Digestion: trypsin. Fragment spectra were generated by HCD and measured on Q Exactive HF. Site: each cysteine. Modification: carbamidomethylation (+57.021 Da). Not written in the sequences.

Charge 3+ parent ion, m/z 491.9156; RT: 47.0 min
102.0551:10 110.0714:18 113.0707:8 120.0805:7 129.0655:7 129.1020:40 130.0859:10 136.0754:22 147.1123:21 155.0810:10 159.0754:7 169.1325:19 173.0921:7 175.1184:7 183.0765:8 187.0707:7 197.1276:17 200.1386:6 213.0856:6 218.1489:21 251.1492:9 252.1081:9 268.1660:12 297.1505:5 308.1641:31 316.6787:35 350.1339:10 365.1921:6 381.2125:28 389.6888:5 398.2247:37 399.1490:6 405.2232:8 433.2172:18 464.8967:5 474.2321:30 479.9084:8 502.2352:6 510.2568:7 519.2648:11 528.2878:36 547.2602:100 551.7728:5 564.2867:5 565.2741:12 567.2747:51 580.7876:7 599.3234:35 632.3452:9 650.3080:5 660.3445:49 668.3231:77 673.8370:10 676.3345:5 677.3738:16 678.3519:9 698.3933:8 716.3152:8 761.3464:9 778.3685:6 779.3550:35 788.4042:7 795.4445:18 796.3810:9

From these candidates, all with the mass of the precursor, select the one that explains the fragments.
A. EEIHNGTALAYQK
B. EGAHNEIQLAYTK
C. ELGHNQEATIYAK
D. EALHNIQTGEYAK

Answer: D
Matches (b and y ions) = 1 for A, 2 for B, 5 for C and 11 for D.

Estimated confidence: near certain
Peak labels:
102.0551 → a1
110.0714 → H immonium
129.1020 → y1-H2O
130.0859 → y1-NH3
136.0754 → Y immonium
147.1123 → y1
159.0754 → int. TG
173.0921 → a2
183.0765 → b2-H2O
187.0707 → int. GE
200.1386 → y2-H2O
218.1489 → y2
251.1492 → int. LH
252.1081 → int. HN
350.1339 → int. GEY
365.1921 → int. LHN
381.2125 → y3
389.6888 → y7-H2O++
433.2172 → b4-H2O
474.2321 → b9-NH3++
510.2568 → y4
547.2602 → b10++
565.2741 → b5
567.2747 → y5
580.7876 → y10++
650.3080 → y6-H2O
660.3445 → b6-H2O
668.3231 → y6
678.3519 → b6
778.3685 → y7-H2O
779.3550 → y7-NH3
788.4042 → b7-H2O
796.3810 → y7